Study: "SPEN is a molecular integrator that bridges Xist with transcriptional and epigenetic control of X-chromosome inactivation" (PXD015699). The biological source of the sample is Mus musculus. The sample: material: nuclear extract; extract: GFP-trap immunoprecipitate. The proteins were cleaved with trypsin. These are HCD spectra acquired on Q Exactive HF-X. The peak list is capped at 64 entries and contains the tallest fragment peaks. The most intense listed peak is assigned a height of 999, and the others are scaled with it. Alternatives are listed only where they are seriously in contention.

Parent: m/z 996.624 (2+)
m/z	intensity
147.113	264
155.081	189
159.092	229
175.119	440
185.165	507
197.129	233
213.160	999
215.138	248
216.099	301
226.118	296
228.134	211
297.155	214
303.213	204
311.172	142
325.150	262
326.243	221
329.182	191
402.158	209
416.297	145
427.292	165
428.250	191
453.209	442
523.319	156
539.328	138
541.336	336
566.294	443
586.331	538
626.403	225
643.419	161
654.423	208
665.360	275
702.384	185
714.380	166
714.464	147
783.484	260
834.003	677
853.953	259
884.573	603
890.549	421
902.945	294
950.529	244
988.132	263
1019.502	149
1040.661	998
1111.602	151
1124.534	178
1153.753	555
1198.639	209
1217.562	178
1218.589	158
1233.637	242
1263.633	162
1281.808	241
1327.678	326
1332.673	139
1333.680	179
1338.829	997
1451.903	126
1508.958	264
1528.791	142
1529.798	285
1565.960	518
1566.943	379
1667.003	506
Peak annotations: y(1) (147.113) | a(2) (185.165) | internal IT-18 (197.129) | b(2) (213.160) | internal IT (215.138) | internal TGG (216.099) | internal NL (228.134) | y(2) (303.213) | b(3) (326.243) | internal ITGG (329.182) | y(3) (416.297) | b(4) (427.292) | b(6)-18 (523.319) | b(6) (541.336) | y(5)-17 (626.403) | y(5) (643.419) | b(7) (654.423) | y(6) (714.464) | y(16)^2+ (783.484) | y(17)^2+ (834.003) | y(8) (884.573) | y(18)^2+ (890.549) | y(10) (1040.661) | y(11) (1153.753) | y(12) (1281.808) | y(13) (1338.829) | y(14) (1451.903) | y(16) (1565.960) | y(17) (1667.003)
Best match: VLITGGLGQLGVGLANLLRK
P(correct): 99%
Modifications: none | Formula: C90H162N26O24 | Calculated monoisotopic mass: 1991.2255 Da | Matched intensity: 56% | Cleavages seen: 14 of 19 | Source protein: L-threonine 3-dehydrogenase, mitochondrial (Tdh, Q8K3F7) | Protein positions: 58-77 | Taxon: Mus musculus | Precursor neutral mass: 1991.233 Da | Residues whose order the peaks leave open: V1-L2, G11-V12, G13-L14, N16-L17